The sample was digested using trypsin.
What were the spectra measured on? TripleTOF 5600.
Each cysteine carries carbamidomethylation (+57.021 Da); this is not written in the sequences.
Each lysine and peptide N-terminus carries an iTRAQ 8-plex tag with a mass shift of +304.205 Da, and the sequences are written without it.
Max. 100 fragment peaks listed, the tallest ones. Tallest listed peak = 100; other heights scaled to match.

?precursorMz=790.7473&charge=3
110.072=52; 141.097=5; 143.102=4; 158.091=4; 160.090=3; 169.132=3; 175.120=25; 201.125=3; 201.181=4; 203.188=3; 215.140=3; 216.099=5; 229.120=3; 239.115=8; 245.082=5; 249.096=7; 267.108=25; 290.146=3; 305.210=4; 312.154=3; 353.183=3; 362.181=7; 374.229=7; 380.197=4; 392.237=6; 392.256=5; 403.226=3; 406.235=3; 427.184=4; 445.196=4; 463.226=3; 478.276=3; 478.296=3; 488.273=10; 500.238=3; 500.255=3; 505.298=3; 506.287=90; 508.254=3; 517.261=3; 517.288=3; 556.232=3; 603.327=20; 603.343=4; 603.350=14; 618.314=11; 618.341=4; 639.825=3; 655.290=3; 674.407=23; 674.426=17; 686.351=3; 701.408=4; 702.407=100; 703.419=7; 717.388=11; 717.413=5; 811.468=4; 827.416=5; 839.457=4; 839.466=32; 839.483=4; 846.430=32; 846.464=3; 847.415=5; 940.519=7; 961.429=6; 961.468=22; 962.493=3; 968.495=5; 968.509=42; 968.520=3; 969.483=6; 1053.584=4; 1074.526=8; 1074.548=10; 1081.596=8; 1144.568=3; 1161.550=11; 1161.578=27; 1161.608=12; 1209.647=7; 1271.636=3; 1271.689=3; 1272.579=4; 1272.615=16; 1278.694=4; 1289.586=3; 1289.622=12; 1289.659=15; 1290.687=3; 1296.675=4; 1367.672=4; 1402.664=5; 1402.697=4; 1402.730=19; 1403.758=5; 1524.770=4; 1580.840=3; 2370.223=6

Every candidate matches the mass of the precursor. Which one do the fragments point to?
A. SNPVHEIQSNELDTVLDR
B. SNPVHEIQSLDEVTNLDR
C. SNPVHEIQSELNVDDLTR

B; SNPVHEIQSLDEVTNLDR. Matches among the b and y ions: 16 for A, 22 for B and 14 for C.

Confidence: high, 99%
Ion assignments: imm. H (110.072), y1-NH3 (158.091), y1 (175.120), internal QS (216.099), internal LD (229.120), internal HE-CO (239.115), internal HE-H2O (249.096), internal HE (267.108), y2 (290.146), cleaved tag (305.210), b1 (392.237), y3 (403.226), internal PVHE (463.226), a2 (478.296), b2-H2O (488.273), y4-NH3 (500.238), b2 (506.287), internal HEIQ (508.254), b3 (603.343), y5 (618.314), a4 (674.407), b4 (702.407), y6 (717.388), a5 (811.468), b12(2+) (827.416), b5 (839.466), y7 (846.430), a6 (940.519), y8 (961.468), b6 (968.509), y9 (1074.548), b7 (1081.596), y10-NH3 (1144.568), y10 (1161.578), b8 (1209.647), y11-H2O (1271.636), y11-NH3 (1272.615), b9-H2O (1278.694), y11 (1289.622), b9 (1296.675), y12 (1402.730), b11 (1524.770), parent (2370.223)